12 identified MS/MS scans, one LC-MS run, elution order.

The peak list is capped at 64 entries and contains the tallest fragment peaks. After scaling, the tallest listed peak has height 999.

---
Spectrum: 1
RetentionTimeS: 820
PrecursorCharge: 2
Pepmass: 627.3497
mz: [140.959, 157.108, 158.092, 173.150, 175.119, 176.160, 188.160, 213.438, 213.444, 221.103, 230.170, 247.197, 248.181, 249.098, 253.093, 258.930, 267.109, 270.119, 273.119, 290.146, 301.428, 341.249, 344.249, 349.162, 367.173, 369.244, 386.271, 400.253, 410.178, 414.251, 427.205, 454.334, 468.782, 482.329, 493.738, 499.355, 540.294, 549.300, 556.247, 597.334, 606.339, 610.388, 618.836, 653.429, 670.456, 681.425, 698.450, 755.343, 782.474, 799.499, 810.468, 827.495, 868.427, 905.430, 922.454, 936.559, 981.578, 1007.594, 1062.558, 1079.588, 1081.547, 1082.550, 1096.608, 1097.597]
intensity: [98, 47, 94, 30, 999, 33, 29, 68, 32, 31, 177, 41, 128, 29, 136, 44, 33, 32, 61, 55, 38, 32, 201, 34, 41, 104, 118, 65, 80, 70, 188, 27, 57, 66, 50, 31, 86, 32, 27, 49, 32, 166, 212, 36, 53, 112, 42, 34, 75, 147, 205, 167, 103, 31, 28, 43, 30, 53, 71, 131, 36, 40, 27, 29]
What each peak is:
| m/z | ion |
|---|---|
| 157.108 | y1-H2O |
| 158.092 | y1-NH3 |
| 175.119 | y1 |
| 230.170 | intact tag |
| 249.098 | int EH-H2O |
| 253.093 | int HD |
| 267.109 | int EH |
| 273.119 | y2-NH3 |
| 290.146 | y2 |
| 386.271 | b1 |
| 410.178 | y3-NH3 |
| 414.251 | b5^2 |
| 427.205 | y3 |
| 482.329 | b2-NH3 |
| 499.355 | b2 |
| 540.294 | b7^2 |
| 556.247 | y4 |
| 610.388 | b3-NH3 |
| 618.836 | precursor-NH3^2 |
| 670.456 | a4 |
| 681.425 | b4-NH3 |
| 698.450 | b4 |
| 755.343 | y6 |
| 799.499 | a5 |
| 810.468 | b5-NH3 |
| 827.495 | b5 |
| 868.427 | y7 |
| 1062.558 | b7-NH3 |
| 1079.588 | b7 |
Sequence: (+229.16)-RLQAEHDR, probability 0.99
Calculated monoisotopic mass: 1252.6839 Da | Cleavages seen: 6 of 7 | Precursor neutral mass: 1252.685 Da

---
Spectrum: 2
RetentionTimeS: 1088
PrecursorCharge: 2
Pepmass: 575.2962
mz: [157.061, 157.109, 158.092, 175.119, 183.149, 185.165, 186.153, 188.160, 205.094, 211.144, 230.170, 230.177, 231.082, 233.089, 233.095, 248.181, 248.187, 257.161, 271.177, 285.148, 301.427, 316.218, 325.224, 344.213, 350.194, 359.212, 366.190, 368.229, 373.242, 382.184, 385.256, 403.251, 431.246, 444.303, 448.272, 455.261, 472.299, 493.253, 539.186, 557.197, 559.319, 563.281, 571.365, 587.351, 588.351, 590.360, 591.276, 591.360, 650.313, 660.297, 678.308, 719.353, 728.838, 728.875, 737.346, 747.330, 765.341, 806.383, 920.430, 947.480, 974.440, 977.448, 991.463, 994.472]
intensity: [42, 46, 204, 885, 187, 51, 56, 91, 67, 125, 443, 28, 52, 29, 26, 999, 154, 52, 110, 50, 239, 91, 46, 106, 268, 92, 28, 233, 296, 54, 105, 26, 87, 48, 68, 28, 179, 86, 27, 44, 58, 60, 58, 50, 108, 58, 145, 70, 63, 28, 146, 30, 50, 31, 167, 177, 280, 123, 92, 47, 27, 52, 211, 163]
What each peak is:
| m/z | ion |
|---|---|
| 157.109 | y1-H2O |
| 158.092 | y1-NH3 |
| 175.119 | y1 |
| 230.170 | intact tag |
| 271.177 | y2-NH3 |
| 316.218 | a1 |
| 344.213 | b1 |
| 368.229 | y3-NH3 |
| 385.256 | y3 |
| 403.251 | a2 |
| 431.246 | b2 |
| 455.261 | y4-NH3 |
| 559.319 | y5 |
| 563.281 | a3 |
| 591.276 | b3 |
| 650.313 | a4 |
| 660.297 | b4-H2O |
| 678.308 | b4 |
| 719.353 | y6 |
| 737.346 | a5 |
| 747.330 | b5-H2O |
| 765.341 | b5 |
| 806.383 | y7 |
Sequence: (+229.16)-NSC(+57.02)SSPLR, probability 0.99
Calculated monoisotopic mass: 1148.5811 Da | Cleavages seen: 6 of 7 | Precursor neutral mass: 1148.578 Da

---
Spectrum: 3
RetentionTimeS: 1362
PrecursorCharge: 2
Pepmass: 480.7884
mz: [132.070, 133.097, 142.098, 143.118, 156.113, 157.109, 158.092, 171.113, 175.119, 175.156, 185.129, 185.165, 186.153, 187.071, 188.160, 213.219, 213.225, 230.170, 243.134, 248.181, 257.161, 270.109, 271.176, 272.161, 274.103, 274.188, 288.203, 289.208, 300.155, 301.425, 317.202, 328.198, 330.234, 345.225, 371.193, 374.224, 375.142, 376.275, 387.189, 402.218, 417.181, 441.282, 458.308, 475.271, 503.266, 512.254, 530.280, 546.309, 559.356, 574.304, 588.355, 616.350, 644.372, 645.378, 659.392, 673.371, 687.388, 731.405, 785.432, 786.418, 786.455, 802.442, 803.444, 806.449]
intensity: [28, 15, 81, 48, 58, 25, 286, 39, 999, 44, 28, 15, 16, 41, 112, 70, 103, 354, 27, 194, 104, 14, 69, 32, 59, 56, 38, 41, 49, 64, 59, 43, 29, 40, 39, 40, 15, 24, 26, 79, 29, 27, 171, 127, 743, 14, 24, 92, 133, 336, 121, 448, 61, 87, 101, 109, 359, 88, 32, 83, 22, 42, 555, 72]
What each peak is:
| m/z | ion |
|---|---|
| 143.118 | int AV-CO |
| 157.109 | y1-H2O |
| 158.092 | y1-NH3 |
| 171.113 | int AV |
| 175.119 | y1 |
| 230.170 | intact tag |
| 271.176 | y2-NH3 |
| 272.161 | int TAV |
| 288.203 | y2 |
| 374.224 | a2 |
| 387.189 | int DTAV |
| 402.218 | b2 |
| 441.282 | y4-NH3 |
| 458.308 | y4 |
| 475.271 | a3 |
| 503.266 | b3 |
| 546.309 | a4 |
| 559.356 | y5 |
| 574.304 | b4 |
| 645.378 | a5 |
| 673.371 | b5 |
| 786.455 | b6 |
Sequence: (+229.16)-GDTAVLR, probability 0.95
Calculated monoisotopic mass: 959.5603 Da | Cleavages seen: 5 of 6 | Precursor neutral mass: 959.562 Da

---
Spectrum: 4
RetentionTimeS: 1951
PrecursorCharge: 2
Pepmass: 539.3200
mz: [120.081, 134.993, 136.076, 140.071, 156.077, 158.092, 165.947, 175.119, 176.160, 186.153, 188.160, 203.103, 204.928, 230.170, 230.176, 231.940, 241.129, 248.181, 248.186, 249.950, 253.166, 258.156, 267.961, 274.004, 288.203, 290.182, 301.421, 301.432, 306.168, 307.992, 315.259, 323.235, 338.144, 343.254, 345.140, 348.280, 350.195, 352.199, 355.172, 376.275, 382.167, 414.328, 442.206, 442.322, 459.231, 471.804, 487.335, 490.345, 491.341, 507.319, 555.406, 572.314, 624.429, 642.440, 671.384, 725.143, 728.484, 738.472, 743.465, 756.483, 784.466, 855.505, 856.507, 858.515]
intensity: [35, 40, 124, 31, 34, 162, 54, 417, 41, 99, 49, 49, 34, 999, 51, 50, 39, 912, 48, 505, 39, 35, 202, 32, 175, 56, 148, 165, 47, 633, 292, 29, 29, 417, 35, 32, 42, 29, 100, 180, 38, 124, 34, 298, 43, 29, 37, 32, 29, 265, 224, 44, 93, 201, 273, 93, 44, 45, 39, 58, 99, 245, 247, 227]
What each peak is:
| m/z | ion |
|---|---|
| 158.092 | y1-NH3 |
| 175.119 | y1 |
| 230.170 | intact tag |
| 258.156 | y2-CH4SO |
| 315.259 | a1 |
| 343.254 | b1 |
| 414.328 | a2 |
| 442.322 | b2 |
| 459.231 | y4-CH4SO |
| 507.319 | precursor-CH4SO^2 |
| 555.406 | b3 |
| 572.314 | y5-CH4SO |
| 624.429 | b4-H2O |
| 642.440 | b4 |
| 671.384 | y6-CH4SO |
| 728.484 | a5 |
| 738.472 | b5-H2O |
| 756.483 | b5 |
Sequence: (+229.16)-IVLSNM(+15.99)R, probability 0.99
Calculated monoisotopic mass: 1076.6215 Da | Cleavages seen: 6 of 6 | Precursor neutral mass: 1076.625 Da

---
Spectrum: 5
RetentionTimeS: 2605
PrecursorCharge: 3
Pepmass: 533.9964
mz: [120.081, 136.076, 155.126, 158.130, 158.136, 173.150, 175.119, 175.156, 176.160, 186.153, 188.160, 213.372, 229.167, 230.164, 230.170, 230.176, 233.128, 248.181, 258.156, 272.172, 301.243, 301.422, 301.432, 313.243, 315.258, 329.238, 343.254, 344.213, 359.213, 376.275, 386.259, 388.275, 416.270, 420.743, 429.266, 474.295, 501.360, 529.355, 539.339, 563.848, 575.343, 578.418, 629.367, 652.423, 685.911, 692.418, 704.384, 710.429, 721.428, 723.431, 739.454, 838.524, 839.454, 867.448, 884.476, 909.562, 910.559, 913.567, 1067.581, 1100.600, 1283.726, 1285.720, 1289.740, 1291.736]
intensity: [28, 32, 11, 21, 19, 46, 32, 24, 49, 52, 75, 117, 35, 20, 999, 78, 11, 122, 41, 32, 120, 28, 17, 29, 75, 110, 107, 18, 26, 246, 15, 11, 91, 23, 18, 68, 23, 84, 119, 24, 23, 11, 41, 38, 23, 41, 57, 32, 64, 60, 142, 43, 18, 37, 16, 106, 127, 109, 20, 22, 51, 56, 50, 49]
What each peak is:
| m/z | ion |
|---|---|
| 136.076 | imm(Y) |
| 230.170 | intact tag |
| 315.258 | a1 |
| 343.254 | b1 |
| 376.275 | y1 |
| 474.295 | b2 |
| 563.848 | y5^2 |
| 575.343 | b3 |
| 629.367 | y6^2 |
| 704.384 | b4 |
| 839.454 | a5 |
| 867.448 | b5 |
Sequence: (+229.16)-LMTEYK(+229.16)K(+229.16), probability 0.99
Calculated monoisotopic mass: 1598.9674 Da | Cleavages seen: 6 of 6 | Precursor neutral mass: 1598.967 Da

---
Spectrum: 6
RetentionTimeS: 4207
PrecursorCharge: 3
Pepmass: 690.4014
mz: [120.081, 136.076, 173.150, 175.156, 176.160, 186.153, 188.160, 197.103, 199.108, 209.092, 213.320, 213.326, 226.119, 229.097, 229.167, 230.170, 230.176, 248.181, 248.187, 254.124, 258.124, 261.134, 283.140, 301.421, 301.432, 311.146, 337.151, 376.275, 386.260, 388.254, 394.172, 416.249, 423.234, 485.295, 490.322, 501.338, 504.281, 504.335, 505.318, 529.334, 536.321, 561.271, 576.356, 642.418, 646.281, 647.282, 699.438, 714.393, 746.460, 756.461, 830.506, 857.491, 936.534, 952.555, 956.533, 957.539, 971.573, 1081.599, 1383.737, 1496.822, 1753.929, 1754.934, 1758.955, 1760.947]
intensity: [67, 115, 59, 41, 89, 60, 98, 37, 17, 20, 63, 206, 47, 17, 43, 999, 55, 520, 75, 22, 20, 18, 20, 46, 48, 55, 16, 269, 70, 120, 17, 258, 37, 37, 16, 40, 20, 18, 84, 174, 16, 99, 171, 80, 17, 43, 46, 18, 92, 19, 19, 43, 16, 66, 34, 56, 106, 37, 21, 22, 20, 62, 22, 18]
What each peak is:
| m/z | ion |
|---|---|
| 230.170 | intact tag |
| 283.140 | int PQG |
| 376.275 | y1 |
| 388.254 | a1 |
| 416.249 | b1 |
| 485.295 | b7^2 |
| 501.338 | a2 |
| 505.318 | y2 |
| 529.334 | b2 |
| 576.356 | y3 |
| 642.418 | b3 |
| 699.438 | b4 |
| 714.393 | y12^2 |
| 746.460 | y5 |
| 756.461 | b5 |
| 857.491 | y6-NH3 |
| 952.555 | b7-NH3 |
| 971.573 | y7 |
| 1081.599 | b8-NH3 |
Sequence: (+229.16)-WLIGGGREPQGLAEK(+229.16), probability 0.99
Calculated monoisotopic mass: 2068.1835 Da | Cleavages seen: 11 of 14 | Precursor neutral mass: 2068.182 Da

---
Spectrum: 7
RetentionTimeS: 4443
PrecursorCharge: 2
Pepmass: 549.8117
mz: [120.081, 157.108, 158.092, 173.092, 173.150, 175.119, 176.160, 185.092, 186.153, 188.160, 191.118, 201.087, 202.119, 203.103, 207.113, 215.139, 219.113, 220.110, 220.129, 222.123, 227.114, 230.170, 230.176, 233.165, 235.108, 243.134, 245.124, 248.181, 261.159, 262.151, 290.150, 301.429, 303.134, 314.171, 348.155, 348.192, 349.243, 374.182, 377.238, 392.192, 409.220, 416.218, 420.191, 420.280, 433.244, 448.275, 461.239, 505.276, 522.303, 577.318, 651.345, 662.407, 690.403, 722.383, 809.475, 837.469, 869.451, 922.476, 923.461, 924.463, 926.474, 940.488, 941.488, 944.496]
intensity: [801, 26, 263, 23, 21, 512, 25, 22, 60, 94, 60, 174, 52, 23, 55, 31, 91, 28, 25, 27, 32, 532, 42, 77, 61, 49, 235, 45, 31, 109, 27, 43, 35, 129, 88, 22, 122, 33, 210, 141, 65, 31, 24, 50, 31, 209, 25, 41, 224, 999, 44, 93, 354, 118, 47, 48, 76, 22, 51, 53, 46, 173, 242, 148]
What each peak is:
| m/z | ion |
|---|---|
| 120.081 | imm(F) |
| 157.108 | y1-H2O |
| 158.092 | y1-NH3 |
| 173.092 | int AE-CO |
| 175.119 | y1 |
| 201.087 | int AE |
| 207.113 | int FS-CO |
| 215.139 | int EL-CO |
| 230.170 | intact tag |
| 233.165 | int LF-CO |
| 235.108 | int FS |
| 243.134 | int EL |
| 245.124 | y2-NH3 |
| 261.159 | int LF |
| 262.151 | y2 |
| 314.171 | int AEL |
| 348.192 | int LFS |
| 349.243 | a1 |
| 377.238 | b1 |
| 392.192 | y3-NH3 |
| 409.220 | y3 |
| 420.280 | a2 |
| 448.275 | b2 |
| 461.239 | int AELF |
| 505.276 | y4-NH3 |
| 522.303 | y4 |
| 577.318 | b3 |
| 651.345 | y5 |
| 662.407 | a4 |
| 690.403 | b4 |
| 722.383 | y6 |
| 809.475 | a5 |
| 837.469 | b5 |
Sequence: (+229.16)-FAELFSR, probability 0.99
Calculated monoisotopic mass: 1097.6072 Da | Cleavages seen: 6 of 6 | Precursor neutral mass: 1097.609 Da

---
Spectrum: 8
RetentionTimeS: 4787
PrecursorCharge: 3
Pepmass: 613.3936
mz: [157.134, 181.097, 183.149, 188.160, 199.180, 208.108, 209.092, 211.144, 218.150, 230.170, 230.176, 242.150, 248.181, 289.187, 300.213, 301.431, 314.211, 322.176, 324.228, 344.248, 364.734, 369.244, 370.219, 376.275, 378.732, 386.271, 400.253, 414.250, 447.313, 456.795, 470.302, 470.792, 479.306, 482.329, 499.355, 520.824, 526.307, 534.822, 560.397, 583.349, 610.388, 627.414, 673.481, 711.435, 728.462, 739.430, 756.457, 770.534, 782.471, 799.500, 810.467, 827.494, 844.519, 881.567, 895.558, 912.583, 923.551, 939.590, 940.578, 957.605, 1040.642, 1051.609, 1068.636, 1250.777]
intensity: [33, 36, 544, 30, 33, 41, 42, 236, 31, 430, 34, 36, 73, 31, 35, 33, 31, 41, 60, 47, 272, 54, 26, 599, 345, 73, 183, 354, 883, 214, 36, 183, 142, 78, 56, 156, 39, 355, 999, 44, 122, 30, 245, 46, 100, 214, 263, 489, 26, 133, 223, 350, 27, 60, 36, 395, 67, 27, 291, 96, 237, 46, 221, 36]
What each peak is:
| m/z | ion |
|---|---|
| 183.149 | int PI-CO |
| 211.144 | int PI |
| 230.170 | intact tag |
| 242.150 | int LQ |
| 314.211 | b3^2 |
| 324.228 | int PIL |
| 370.219 | b4-NH3^2 |
| 376.275 | y1 |
| 378.732 | b4^2 |
| 386.271 | b1 |
| 414.250 | b5^2 |
| 447.313 | y2 |
| 470.792 | b6^2 |
| 482.329 | b2-NH3 |
| 499.355 | b2 |
| 526.307 | b7-NH3^2 |
| 534.822 | b7^2 |
| 560.397 | y3 |
| 583.349 | b8^2 |
| 610.388 | b3-NH3 |
| 627.414 | b3 |
| 673.481 | y4 |
| 728.462 | a4 |
| 739.430 | b4-NH3 |
| 756.457 | b4 |
| 770.534 | y5 |
| 799.500 | a5 |
| 810.467 | b5-NH3 |
| 827.494 | b5 |
| 881.567 | y6-NH3 |
| 912.583 | a6 |
| 923.551 | b6-NH3 |
| 940.578 | b6 |
| 1040.642 | a7 |
| 1051.609 | b7-NH3 |
| 1068.636 | b7 |
Sequence: (+229.16)-RLQEALQPILAK(+229.16), probability 0.99
Calculated monoisotopic mass: 1837.1555 Da | Cleavages seen: 11 of 11 | Precursor neutral mass: 1837.159 Da

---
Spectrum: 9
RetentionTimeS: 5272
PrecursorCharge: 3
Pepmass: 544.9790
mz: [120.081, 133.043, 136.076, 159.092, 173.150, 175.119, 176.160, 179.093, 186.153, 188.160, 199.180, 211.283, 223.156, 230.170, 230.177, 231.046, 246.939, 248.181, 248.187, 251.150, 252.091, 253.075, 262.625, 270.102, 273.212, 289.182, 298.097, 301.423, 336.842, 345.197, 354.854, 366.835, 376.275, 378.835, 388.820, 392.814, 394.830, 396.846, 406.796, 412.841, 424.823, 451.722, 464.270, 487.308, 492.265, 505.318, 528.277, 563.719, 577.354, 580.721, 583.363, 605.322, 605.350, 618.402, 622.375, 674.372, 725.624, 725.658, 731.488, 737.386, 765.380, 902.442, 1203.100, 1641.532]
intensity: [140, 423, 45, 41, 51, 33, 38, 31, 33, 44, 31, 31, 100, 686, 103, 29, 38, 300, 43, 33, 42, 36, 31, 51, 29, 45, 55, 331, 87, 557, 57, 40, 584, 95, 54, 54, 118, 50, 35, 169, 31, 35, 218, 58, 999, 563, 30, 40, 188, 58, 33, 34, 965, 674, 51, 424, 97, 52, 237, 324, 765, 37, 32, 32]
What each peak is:
| m/z | ion |
|---|---|
| 120.081 | imm(F) |
| 133.043 | imm(C(cam)) |
| 223.156 | int HL-CO |
| 230.170 | intact tag |
| 251.150 | int HL |
| 270.102 | int C(+57.02)H-CO |
| 298.097 | int C(+57.02)H |
| 345.197 | b1 |
| 376.275 | y1 |
| 451.722 | b5^2 |
| 464.270 | a2 |
| 487.308 | y2-H2O |
| 492.265 | b2 |
| 505.318 | y2 |
| 577.354 | a3 |
| 605.350 | b3 |
| 618.402 | y3 |
| 731.488 | y4 |
| 737.386 | a4 |
| 765.380 | b4 |
| 902.442 | b5 |
Sequence: (+229.16)-DFIC(+57.02)HLLEK(+229.16), probability 0.99
Calculated monoisotopic mass: 1631.9111 Da | Cleavages seen: 8 of 8 | Precursor neutral mass: 1631.915 Da

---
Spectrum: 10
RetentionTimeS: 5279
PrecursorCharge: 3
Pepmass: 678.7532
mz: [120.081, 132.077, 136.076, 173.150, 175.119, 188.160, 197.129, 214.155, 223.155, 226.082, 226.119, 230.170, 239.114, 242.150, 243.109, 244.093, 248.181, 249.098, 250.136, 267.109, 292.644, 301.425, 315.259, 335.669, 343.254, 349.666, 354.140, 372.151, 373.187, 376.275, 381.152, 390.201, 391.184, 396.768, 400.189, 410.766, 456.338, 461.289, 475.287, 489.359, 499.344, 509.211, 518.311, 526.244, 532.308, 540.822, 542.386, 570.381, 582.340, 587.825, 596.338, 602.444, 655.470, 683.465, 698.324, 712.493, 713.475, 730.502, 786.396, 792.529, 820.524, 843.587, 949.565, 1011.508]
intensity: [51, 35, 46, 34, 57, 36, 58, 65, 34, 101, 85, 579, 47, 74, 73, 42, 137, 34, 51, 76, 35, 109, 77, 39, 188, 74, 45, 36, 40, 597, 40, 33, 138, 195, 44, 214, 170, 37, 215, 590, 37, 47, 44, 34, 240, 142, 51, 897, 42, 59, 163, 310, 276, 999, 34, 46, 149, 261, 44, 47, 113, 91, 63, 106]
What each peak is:
| m/z | ion |
|---|---|
| 214.155 | int QI-CO |
| 226.082 | int EN-H2O |
| 230.170 | intact tag |
| 239.114 | int HE-CO |
| 242.150 | int QI |
| 243.109 | int NQ |
| 244.093 | int EN |
| 249.098 | int HE-H2O |
| 267.109 | int HE |
| 315.259 | a1 |
| 343.254 | b1 |
| 354.140 | int ENQ-H2O |
| 372.151 | int ENQ |
| 376.275 | y1 |
| 381.152 | int HEN |
| 410.766 | b5^2 |
| 456.338 | b2 |
| 475.287 | b6^2 |
| 489.359 | y2 |
| 509.211 | int HENQ |
| 532.308 | b7^2 |
| 542.386 | a3 |
| 570.381 | b3 |
| 587.825 | b8-NH3^2 |
| 596.338 | b8^2 |
| 602.444 | y3 |
| 655.470 | a4 |
| 683.465 | b4 |
| 712.493 | y4-H2O |
| 713.475 | y4-NH3 |
| 730.502 | y4 |
| 792.529 | a5 |
| 820.524 | b5 |
| 843.587 | y5 |
| 949.565 | b6 |
Sequence: (+229.16)-LLNLHENQIQIIK(+229.16), probability 0.99
Calculated monoisotopic mass: 2033.2403 Da | Cleavages seen: 12 of 12 | Precursor neutral mass: 2033.238 Da
Probably co-isolated: (+229.16)-C(+57.02)HGNTLLPQFLGMYR/3 at m/z 679.35, with y1 175.119, y4 526.244, b4 698.324, y6 786.396, y8 1011.508

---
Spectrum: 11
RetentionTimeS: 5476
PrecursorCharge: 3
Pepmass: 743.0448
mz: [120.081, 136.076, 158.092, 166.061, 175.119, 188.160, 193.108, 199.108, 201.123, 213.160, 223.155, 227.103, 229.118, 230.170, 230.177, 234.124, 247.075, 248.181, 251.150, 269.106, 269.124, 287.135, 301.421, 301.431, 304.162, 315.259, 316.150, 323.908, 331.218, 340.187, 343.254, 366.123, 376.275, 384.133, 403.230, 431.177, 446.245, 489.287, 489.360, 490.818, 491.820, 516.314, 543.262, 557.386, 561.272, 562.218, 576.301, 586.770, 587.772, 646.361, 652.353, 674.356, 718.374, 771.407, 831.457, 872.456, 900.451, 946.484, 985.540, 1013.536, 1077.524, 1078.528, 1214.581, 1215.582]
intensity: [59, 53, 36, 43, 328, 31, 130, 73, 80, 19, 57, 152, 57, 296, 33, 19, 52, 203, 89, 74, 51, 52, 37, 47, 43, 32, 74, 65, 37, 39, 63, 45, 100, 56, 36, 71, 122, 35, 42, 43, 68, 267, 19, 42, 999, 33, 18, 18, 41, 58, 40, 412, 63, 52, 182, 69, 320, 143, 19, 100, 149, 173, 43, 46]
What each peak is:
| m/z | ion |
|---|---|
| 158.092 | y1-NH3 |
| 175.119 | y1 |
| 199.108 | int PE-CO |
| 201.123 | int LS |
| 213.160 | int IV |
| 223.155 | int LH-CO |
| 227.103 | int PE |
| 229.118 | int DI |
| 230.170 | intact tag |
| 247.075 | int MD |
| 251.150 | int LH |
| 269.106 | int HM |
| 287.135 | y2-NH3 |
| 304.162 | y2 |
| 316.150 | int DLS |
| 331.218 | b1 |
| 340.187 | int IPE |
| 384.133 | int HMD |
| 403.230 | y3 |
| 431.177 | int DLSD |
| 446.245 | b2 |
| 516.314 | y4 |
| 543.262 | b3-H2O |
| 561.272 | b3 |
| 646.361 | a4 |
| 674.356 | b4 |
| 718.374 | y6 |
| 771.407 | b5 |
| 831.457 | y7 |
| 872.456 | a6 |
| 900.451 | b6 |
| 946.484 | y8 |
| 985.540 | a7 |
| 1013.536 | b7 |
| 1077.524 | y9 |
| 1078.528 | y9 M+1 |
| 1214.581 | y10 |
| 1215.582 | y10 M+1 |
Sequence: (+229.16)-TDDIPELHMDLSDIVER, probability 0.99
Calculated monoisotopic mass: 2226.1041 Da | Cleavages seen: 15 of 16 | Precursor neutral mass: 2226.113 Da

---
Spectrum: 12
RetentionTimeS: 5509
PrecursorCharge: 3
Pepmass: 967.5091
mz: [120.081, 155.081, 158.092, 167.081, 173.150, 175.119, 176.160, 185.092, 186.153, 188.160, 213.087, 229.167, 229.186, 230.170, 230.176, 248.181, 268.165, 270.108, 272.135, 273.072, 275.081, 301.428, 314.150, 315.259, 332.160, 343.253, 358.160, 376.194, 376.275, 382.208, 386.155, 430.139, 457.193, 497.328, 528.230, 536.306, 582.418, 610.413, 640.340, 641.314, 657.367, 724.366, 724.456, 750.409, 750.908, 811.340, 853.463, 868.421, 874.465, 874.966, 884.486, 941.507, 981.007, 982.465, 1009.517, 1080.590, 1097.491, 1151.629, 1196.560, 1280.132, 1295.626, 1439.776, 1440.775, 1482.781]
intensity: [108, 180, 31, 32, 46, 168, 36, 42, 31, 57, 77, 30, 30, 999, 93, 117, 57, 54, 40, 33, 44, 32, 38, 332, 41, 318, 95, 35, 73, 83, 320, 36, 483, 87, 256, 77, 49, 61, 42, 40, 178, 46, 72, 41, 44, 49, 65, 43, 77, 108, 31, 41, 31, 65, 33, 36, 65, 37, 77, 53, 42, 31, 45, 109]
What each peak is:
| m/z | ion |
|---|---|
| 120.081 | imm(F) |
| 158.092 | y1-NH3 |
| 175.119 | y1 |
| 230.170 | intact tag |
| 268.165 | int PGI |
| 270.108 | int GPD |
| 272.135 | y2-NH3 |
| 314.150 | int PSF-H2O |
| 315.259 | a1 |
| 332.160 | int PSF |
| 343.253 | b1 |
| 376.194 | y3 |
| 382.208 | int PGIN |
| 430.139 | int C(+57.02)GPD |
| 497.328 | b3 |
| 582.418 | a4 |
| 610.413 | b4 |
| 640.340 | y6-NH3 |
| 657.367 | y6 |
| 724.456 | b5 |
| 750.409 | y14^2 |
| 750.908 | y14^2 M+1 |
| 853.463 | y8-NH3 |
| 874.465 | y16^2 |
| 874.966 | y16^2 M+1 |
| 884.486 | b6 |
| 941.507 | b7 |
| 1080.590 | y10-NH3 |
| 1151.629 | y11-NH3 |
| 1482.781 | y14-NH3 |
Sequence: (+229.16)-LPGINC(+57.02)GPDFTPSFANLGRPALSNR, probability 0.90
Calculated monoisotopic mass: 2899.4966 Da | Cleavages seen: 11 of 24 | Precursor neutral mass: 2899.505 Da

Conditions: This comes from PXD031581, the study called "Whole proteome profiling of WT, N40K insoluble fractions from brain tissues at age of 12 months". Sample source (organism): Mus musculus. Conditions of this sample: run type: fraction series; material: hippocampus; time: 12 months of age; extract: RIPA-insoluble fraction (8 M urea, 2% SDS); tmt mix: wild type and N40K transgenic; fraction: 30. Proteins were cut into peptides with trypsin. The spectra come from Q Exactive HF, and fragmentation was by HCD.